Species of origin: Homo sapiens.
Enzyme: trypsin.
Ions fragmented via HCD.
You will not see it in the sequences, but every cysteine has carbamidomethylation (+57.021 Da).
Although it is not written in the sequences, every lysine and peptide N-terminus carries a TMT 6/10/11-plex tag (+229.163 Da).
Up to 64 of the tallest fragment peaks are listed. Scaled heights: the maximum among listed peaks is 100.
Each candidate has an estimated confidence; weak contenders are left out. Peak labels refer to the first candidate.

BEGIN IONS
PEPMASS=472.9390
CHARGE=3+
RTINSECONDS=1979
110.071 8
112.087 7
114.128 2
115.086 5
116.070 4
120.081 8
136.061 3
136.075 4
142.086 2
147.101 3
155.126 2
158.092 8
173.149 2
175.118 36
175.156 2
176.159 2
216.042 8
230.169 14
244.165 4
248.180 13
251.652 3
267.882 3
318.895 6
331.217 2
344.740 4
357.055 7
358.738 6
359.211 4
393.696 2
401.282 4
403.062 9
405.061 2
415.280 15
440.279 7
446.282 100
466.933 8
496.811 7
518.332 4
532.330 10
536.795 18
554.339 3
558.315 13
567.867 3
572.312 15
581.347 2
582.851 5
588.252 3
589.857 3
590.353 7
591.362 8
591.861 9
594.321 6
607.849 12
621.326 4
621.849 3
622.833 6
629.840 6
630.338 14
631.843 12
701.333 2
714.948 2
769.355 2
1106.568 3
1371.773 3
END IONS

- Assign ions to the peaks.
  imm R-NH3 at 112.087, imm Y at 136.075, y1-NH3 at 158.092, y1 at 175.118, imm Y(ph) at 216.042, tag ion at 230.169, a1 at 331.217, b2^2+ at 358.738, b1 at 359.211, b3^2+ at 415.280, parent-H3PO4^3+ at 440.279, parent-H2O^3+ at 466.933, b4^2+ at 536.795, b5^2+ at 572.312, y4 at 588.252, b6^2+ at 621.849, y5 at 701.333

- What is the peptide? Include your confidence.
  EKIY(ph)AVR (0.99)

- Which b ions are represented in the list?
  b1, b2, b3, b4, b5 and b6.

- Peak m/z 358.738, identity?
  The annotation at m/z 358.738 is b2^2+, which stands for the first 2 residues (EK), charge 2+.